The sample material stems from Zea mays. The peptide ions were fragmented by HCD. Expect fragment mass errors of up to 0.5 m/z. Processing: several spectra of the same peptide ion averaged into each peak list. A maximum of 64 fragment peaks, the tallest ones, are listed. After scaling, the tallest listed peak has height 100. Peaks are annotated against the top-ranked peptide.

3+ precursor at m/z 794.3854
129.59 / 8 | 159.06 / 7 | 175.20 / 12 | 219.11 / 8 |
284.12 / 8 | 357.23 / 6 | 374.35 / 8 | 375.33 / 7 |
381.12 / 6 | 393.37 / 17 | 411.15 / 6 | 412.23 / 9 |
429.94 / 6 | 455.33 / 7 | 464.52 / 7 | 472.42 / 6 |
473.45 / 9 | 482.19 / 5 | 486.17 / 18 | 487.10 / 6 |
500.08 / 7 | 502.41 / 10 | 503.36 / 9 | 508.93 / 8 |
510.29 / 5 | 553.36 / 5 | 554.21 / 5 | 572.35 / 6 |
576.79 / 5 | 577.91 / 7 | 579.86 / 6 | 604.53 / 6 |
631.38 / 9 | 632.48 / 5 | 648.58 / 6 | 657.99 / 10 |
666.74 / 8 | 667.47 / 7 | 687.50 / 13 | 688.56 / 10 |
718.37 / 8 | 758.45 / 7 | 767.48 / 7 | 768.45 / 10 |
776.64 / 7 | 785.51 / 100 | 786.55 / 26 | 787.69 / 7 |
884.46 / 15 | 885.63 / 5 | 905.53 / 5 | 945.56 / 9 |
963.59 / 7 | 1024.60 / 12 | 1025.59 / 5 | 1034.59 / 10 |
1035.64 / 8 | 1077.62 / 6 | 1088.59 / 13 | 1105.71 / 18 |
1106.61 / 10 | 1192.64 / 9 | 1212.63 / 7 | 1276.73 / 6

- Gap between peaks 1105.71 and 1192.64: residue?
  Delta = 86.93; match: serine (S) (residue mass 87.03).

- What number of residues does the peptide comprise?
  It has 22 residues.

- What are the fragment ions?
  175.20: y(1) +R
374.35: y(3) +AQ
502.41: y(4) +Q
785.51: y(6) +PW
393.37: y(6)++
884.46: y(7) +V
1088.59: y(9) +GM[Oxidation]
1276.73: y(11) +ST
375.33: b(3) +RFA
631.38: b(5) +QQ
718.37: b(6) +S
963.59: b(9) +TGS
1034.59: b(10) +A
1105.71: b(11) +A
553.36: b(11)++
1192.64: b(12) +S
767.48: y(6)-H2O
768.45: y(6)-NH3
945.56: b(9)-H2O
159.06: W immonium
786.55: y(6) 13C
885.63: y(7) 13C
1035.64: b(10) 13C
1106.61: b(11) 13C

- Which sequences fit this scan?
  RFAQQSTGSAASTGM[Oxidation]VPWQAQR
Estimated confidence: confident
Also possible: nothing close

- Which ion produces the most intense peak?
  m/z 785.51 corresponds to y(6), i.e. the last 6 residues (PWQAQR), charge 1+.

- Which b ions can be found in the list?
  b3, b5, b6, b9, b10, b11 and b12.